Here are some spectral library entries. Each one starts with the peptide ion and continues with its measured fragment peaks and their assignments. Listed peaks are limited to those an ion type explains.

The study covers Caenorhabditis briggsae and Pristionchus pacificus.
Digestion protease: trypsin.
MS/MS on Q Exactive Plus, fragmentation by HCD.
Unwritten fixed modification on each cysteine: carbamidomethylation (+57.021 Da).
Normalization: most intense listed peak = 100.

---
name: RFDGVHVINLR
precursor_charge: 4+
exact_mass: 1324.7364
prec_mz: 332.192
mz_values: [110.072,112.087,120.081,157.109,158.092,175.119,209.140,237.134,276.182,288.203,294.155,304.177,347.674,356.680,367.719,376.234,385.220,397.207,402.245,406.217,419.204,445.765,454.279,498.304,503.276,515.331,557.281,575.291,597.373,614.398,694.339,712.354]
intensity_values: [100,25,46,9,9,57,14,22,36,47,20,70,65,58,46,22,55,15,20,30,18,18,9,25,9,12,13,17,26,15,8,11]
assignment: ["H immonium","R-NH3 immonium","F immonium","y1-H2O+","y1-NH3+","y1+","int. VH-CO","int. VH","a2+","y2+","int. GVH","b2+","b6-H2O++","b6++","y6-NH3++","y6++","y3-NH3+","b7-H2O++","y3+","b7++","b3+","y8-NH3++","y8++","y4-NH3+","y9-NH3++","y4+","b5-H2O+","b5+","y5-NH3+","y5+","b6-H2O+","b6+"]
Match confidence: 99%

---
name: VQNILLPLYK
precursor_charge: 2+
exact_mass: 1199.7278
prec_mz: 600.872
mz_values: [84.045,84.082,86.097,101.072,129.102,130.086,136.076,147.113,200.140,211.108,227.175,228.134,243.109,310.176,324.229,325.151,341.218,342.178,356.194,374.208,423.261,427.267,454.304,455.260,487.294,502.302,520.314,551.336,568.345,592.355,633.398,746.482,859.566,956.584,973.609,1084.637]
intensity_values: [3,2,26,4,5,4,6,10,19,37,3,100,7,15,2,4,14,36,5,6,3,10,4,8,2,3,79,4,2,2,23,43,14,4,63,8]
assignment: ["Q-NH3 immonium","K-NH3 immonium","L/I immonium","Q immonium","y1-H2O+","y1-NH3+","Y immonium","y1+","a2+","b2-NH3+","int. IL","b2+","int. QN","y2+","int. LLP","b3-NH3+","int. NIL","b3+","int. QNI","int. PLY","y3+","a4+","int. NILL","b4+","int. LPLY","y4-H2O+","y4+","y9++","b5+","p-NH3++","y5+","y6+","y7+","y8-NH3+","y8+","y9-NH3+"]
Match confidence: 99%